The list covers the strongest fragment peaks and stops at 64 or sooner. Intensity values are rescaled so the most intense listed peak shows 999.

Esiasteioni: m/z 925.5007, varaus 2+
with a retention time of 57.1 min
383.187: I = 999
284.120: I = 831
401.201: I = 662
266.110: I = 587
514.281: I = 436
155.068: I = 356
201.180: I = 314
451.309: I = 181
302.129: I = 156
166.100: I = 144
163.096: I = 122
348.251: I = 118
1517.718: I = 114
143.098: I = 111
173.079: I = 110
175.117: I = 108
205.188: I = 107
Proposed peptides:
1. (+42.01)-ATSVLLAC(+57.02)GLNEQK(+304.21) (prob. 0.60)
Fragment assignments:
284.12  b(3)-H2O+
302.13  b(3)+
383.19  b(4)-H2O+
401.20  b(4)+
514.28  b(5)+

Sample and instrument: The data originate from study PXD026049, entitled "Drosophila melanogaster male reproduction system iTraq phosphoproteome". The sample comes from Drosophila melanogaster. Sample details: material: male reproductive system (testis, accessory gland, ejaculatory duct, ejaculatory bulb); extract: TiO2 phosphopeptide enrichment; mixed conditions: Wolbachia wMel-infected and uninfected males, 3 replicates each. Protease: trypsin. Instrument: Q Exactive HF, HCD.